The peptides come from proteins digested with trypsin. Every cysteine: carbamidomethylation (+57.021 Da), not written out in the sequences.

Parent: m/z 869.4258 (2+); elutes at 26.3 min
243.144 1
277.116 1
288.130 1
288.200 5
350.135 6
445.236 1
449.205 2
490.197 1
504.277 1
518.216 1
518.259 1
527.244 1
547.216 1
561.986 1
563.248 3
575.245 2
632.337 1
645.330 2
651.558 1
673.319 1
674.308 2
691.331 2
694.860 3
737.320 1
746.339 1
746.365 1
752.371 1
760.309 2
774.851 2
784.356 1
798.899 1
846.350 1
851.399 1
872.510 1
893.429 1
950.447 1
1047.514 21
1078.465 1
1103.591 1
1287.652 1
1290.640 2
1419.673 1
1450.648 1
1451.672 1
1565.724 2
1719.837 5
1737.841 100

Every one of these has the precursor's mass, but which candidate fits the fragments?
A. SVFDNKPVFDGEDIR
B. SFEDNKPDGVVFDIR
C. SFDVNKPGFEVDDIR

C

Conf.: 99%
Fragment matches: 288.200 y2, 350.135 b3, 449.205 b4, 518.259 y4, 563.248 b5, 645.330 y11^2, 673.319 b6-H2O, 674.308 b6-NH3, 691.331 b6, 694.860 y12^2, 746.365 y6, 752.371 y13^2, 893.429 y7, 950.447 y8, 1047.514 y9, 1450.648 b13, 1737.841 precursor